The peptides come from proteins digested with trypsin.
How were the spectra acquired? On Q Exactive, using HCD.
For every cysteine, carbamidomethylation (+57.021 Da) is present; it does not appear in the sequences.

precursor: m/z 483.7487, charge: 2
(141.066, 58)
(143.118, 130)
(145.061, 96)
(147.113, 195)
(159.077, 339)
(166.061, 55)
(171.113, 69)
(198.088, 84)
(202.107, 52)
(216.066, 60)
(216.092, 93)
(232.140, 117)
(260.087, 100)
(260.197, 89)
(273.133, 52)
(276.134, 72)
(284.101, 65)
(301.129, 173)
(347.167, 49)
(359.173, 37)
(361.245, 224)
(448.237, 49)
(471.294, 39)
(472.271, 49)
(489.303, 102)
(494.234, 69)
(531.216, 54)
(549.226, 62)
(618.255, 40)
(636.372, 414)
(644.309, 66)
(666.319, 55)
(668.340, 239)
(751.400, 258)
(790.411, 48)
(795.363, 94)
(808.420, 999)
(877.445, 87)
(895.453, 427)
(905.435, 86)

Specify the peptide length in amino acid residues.
Number of residues: 9.

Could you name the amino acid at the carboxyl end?
K (lysine).

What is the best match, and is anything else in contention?
ASGDFQTIK (secure, 99%)

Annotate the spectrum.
{"141.07": "b2-H2O", "145.06": "int SG", "147.11": "y1", "159.08": "b2", "198.09": "b3-H2O", "260.09": "int SGD", "260.20": "y2", "276.13": "int FQ", "361.25": "y3", "471.29": "y4-H2O", "489.30": "y4", "636.37": "y5", "751.40": "y6", "790.41": "y7-H2O", "808.42": "y7", "877.45": "y8-H2O", "895.45": "y8"}

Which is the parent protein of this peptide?
Integrin alpha-V (ITGAV, P80746), residues 352 to 360; the same sequence is also encoded elsewhere (other genes: 1).

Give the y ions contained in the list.
y1, y2, y3, y4, y5, y6, y7 and y8.